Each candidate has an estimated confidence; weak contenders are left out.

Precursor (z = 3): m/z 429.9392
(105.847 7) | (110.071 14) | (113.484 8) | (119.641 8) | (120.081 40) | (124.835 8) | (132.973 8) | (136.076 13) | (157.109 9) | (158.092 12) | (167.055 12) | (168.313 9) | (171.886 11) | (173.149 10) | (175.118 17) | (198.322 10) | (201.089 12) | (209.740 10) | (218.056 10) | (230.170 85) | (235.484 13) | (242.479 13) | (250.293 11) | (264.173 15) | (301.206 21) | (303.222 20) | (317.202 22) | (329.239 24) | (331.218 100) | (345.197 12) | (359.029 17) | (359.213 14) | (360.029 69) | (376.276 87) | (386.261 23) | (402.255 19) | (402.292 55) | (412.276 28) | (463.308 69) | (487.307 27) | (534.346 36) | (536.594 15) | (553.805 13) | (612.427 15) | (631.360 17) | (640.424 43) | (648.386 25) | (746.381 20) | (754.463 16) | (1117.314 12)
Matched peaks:
331.218,b1
376.276,y1
230.170,cleaved tag
463.308,y2
402.292,a2
640.424,b4
534.346,y3
412.276,b2-18
648.386,y4
303.222,a1
631.360,y4-17
754.463,b5
612.427,a4
Proposed peptide: [+229.1629]-TVPLNASK[+229.1629] (firm)
PTMs: a TMT 6/10/11-plex tag on the N-terminus and a TMT 6/10/11-plex tag on K8; Elemental formula: C52[13C]8H104N12[15N]2O16; Monoisotopic mass: 1286.7964 Da; Precursor error: -0.5 ppm; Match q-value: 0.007; From protein: Vesicle-associated membrane protein-associated protein A (VAPA, A0ABI7WAV6); Protein's organism: Felis catus; Neutral mass: 1286.796 Da; Stretches of unproven order: V2-L4

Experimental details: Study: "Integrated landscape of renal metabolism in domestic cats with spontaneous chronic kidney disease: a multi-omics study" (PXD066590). Species: Felis catus. The sample: material: kidney medulla. Proteins were subjected to digestion with trypsin. Acquisition instrument: Orbitrap Fusion Lumos.